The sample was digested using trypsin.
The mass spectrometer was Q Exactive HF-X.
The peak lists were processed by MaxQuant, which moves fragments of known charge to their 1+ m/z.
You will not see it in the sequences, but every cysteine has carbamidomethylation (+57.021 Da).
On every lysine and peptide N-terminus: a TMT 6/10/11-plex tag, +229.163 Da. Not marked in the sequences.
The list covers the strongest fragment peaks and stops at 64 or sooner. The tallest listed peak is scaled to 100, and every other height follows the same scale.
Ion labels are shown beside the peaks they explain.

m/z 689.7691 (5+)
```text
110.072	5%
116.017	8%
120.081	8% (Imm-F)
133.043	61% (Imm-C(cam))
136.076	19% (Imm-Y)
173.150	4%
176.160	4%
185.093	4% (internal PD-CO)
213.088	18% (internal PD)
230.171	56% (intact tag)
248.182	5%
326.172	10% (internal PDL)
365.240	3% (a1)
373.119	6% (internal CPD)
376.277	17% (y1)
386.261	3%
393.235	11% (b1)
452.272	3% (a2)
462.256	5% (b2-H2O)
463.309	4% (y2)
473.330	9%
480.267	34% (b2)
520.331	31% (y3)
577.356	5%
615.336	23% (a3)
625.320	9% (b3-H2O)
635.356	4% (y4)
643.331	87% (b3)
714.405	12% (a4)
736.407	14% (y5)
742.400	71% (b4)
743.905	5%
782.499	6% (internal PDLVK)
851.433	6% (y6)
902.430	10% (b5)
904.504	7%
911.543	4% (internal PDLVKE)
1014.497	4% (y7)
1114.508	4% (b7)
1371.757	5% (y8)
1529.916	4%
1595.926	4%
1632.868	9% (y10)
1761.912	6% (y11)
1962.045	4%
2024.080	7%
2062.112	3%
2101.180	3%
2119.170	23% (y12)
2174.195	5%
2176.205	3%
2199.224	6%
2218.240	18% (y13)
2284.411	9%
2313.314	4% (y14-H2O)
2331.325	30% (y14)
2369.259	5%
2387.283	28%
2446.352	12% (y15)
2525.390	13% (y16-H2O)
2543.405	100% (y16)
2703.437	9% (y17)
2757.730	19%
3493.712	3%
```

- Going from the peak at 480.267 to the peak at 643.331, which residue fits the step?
  Spacing 163.064 -> tyrosine (Y), residue mass 163.063.

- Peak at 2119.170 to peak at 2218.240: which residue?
  The distance between the peaks is 99.070, which fits the residue mass of valine (V), 99.068.

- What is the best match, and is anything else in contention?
  * YSYVCPDLVKEFNKYDTDGSK, secure

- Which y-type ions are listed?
  y1, y2, y3, y4, y5, y6, y7, y8, y10, y11, y12, y13, y14, y15, y16 and y17.

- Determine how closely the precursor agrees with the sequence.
  The calculated value is m/z 689.7692, and the resulting error is -0.1 ppm.

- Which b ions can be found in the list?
  b1, b2, b3, b4, b5 and b7.

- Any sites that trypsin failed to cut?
  2, located after K10 and K14.